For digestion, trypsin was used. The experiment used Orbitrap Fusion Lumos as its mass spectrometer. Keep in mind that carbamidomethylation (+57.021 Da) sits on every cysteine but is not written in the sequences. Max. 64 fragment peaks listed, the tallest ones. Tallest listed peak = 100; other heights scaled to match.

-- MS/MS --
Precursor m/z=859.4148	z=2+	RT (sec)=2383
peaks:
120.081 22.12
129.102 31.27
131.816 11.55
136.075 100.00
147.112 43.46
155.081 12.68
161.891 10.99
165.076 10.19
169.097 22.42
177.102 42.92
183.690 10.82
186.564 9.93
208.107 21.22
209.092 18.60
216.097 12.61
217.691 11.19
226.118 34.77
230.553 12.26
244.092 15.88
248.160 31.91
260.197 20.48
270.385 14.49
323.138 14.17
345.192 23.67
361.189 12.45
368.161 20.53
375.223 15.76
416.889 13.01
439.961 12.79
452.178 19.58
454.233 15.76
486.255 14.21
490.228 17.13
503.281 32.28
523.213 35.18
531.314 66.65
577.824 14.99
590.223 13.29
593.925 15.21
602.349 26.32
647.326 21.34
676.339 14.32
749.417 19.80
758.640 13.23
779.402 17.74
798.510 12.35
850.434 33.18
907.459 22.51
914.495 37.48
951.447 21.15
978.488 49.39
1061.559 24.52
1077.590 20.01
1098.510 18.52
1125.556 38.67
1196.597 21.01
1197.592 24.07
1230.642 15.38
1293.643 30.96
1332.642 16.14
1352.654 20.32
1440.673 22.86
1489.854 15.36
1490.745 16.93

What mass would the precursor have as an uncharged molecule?
(m/z − 1.00728) × 2 = 1716.815 Da.

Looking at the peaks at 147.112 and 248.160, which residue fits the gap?
Here the gap is 101.048, a match for threonine (T) with its residue mass of 101.048.

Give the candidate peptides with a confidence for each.
GFYGPAFAQM[Oxidation]TPSVTK 99%

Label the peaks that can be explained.
120.08 imm F, 129.10 y1-H2O+, 136.08 imm Y, 147.11 y1+, 177.10 a2+, 226.12 int. GPA, 248.16 y2+, 368.16 b3+, 454.23 y8++, 531.31 y5+, 647.33 y12++, 779.40 y7+, 907.46 y8+, 914.50 y9-CH4SO+, 978.49 y9+, 1061.56 y10-CH4SO+, 1125.56 y10+, 1196.60 y11+, 1197.59 y11+ M+1, 1293.64 y12+, 1332.64 y13-H2O+